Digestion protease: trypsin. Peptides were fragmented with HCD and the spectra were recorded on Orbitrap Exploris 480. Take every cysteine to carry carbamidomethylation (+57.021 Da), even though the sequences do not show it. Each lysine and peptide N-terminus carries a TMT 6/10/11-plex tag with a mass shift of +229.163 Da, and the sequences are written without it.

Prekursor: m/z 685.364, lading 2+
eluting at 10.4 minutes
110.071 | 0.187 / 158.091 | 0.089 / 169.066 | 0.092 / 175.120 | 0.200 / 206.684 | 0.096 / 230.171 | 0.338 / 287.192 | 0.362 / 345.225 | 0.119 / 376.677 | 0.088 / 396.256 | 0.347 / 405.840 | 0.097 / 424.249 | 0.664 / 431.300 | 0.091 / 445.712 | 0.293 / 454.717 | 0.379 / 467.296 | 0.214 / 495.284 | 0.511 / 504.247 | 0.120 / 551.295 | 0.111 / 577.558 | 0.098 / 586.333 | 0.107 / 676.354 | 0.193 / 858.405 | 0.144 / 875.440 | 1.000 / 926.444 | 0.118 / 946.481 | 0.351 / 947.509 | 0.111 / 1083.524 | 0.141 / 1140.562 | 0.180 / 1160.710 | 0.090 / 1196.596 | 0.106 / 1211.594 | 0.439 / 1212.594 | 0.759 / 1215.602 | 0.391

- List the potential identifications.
  GHAPCSSVLGR
Probability correct: 99%

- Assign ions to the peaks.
  110.071 (H immonium), 158.091 (y1-NH3), 175.120 (y1), 230.171 (tag ion), 287.192 (b1), 345.225 (y3), 396.256 (a2), 424.249 (b2), 454.717 (b7-H2O++), 467.296 (a3), 495.284 (b3), 504.247 (b8-H2O++), 676.354 (parent-H2O++), 858.405 (y8-NH3), 875.440 (y8), 926.444 (b7), 946.481 (y9), 1083.524 (y10)